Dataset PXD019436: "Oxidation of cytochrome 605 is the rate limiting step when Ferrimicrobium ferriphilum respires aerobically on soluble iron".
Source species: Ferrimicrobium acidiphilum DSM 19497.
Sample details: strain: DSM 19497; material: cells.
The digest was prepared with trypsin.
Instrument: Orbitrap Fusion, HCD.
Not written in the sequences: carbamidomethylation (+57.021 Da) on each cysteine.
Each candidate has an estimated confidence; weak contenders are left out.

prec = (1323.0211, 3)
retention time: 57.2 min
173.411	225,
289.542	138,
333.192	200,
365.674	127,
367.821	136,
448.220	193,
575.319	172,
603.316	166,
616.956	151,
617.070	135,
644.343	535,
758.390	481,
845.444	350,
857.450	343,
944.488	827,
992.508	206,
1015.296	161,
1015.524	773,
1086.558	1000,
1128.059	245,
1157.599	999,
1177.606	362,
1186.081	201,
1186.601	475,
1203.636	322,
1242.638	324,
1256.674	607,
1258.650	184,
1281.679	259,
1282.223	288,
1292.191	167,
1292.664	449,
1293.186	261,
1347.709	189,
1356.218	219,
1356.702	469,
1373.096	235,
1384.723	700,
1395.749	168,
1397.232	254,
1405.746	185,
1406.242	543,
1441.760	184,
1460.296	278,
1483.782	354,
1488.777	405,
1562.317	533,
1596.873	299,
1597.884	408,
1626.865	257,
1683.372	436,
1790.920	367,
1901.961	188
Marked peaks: y2 +WK at 333.192; y3 +D at 448.220; y5 +PV at 644.343; y6 +N at 758.390; y7 +V at 857.450; y8 +S at 944.488; y9 +A at 1015.524; y10 +A at 1086.558; y11 +A at 1157.599; y12 +V at 1256.674; y13 +Q at 1384.723; y14 +V at 1483.782; y15 +L at 1596.873; b6 at 603.316; b8 +LE at 845.444; b9 +F at 992.508; b17 at 1901.961; b22^2+ at 1186.081; b23^2+ +L at 1242.638; b24^2+ +V at 1292.191; b25^2+ +Q at 1356.218; b26^2+ +V at 1405.746; b21-NH3^2+ at 1128.059; b25-NH3^2+ at 1347.709; b26-NH3^2+ at 1397.232; a6 at 575.319; b26^2+ 13C at 1406.242; y15 13C at 1597.884
Possible sequences: {"FGALDVLEFGELDRPELGPDTVLVQVAAASVNPVDWK": "90%"}
Mass error: -0.0 ppm
Intensity explained: 61%
Bonds covered: 17 of 36
Protein match: Zinc-type alcohol dehydrogenase-like protein (FEAC_15920, A0A0D8FTQ5)
Taxon: Ferrimicrobium acidiphilum
Neutral mass: 3966.041 Da